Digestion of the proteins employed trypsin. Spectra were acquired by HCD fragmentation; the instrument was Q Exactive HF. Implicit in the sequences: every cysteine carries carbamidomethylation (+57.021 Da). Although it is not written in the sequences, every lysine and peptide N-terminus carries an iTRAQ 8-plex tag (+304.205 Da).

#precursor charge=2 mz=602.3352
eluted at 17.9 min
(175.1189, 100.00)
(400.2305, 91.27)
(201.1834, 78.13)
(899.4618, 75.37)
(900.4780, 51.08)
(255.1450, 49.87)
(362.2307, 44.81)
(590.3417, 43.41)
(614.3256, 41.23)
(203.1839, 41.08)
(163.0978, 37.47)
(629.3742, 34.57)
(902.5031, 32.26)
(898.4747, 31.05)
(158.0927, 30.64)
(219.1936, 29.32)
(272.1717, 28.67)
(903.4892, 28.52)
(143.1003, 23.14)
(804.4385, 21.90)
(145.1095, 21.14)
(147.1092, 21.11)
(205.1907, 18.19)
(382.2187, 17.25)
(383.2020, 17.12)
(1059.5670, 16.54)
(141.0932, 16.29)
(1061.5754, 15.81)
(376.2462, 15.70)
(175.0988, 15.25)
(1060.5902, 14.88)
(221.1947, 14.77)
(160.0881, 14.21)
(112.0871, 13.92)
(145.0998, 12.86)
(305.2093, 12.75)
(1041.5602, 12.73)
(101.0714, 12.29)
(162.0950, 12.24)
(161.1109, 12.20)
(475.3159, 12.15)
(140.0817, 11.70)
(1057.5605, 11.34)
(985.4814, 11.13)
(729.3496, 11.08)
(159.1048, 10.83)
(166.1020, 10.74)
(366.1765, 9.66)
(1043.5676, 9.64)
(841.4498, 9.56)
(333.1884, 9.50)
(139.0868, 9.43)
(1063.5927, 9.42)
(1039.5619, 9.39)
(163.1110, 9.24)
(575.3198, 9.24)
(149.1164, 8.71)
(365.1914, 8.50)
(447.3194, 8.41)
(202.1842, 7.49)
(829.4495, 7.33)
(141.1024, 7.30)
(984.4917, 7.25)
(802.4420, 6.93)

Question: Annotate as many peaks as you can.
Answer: 175.1189 y1 | 272.1717 y2 | 400.2305 y3 | 614.3256 y5 | 729.3496 y6 | 362.2307 b1 | 475.3159 b2 | 590.3417 b3 | 804.4385 b5 | 158.0927 y1-NH3 | 255.1450 y2-NH3 | 382.2187 y3-H2O | 383.2020 y3-NH3 | 447.3194 a2 | 101.0714 Q immonium | 112.0871 R-NH3 immonium | 305.2093 tag ion

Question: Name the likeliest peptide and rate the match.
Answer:
1. GLDVDQPR	99%

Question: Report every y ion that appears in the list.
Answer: y1, y2, y3, y5 and y6.

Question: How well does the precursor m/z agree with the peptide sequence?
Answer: The calculated m/z equals 602.3354; accordingly, the error equals -0.3 ppm.

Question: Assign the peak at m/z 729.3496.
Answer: m/z 729.3496 is y6: the last 6 residues (DVDQPR), charge 1+.

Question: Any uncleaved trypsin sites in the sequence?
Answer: Zero.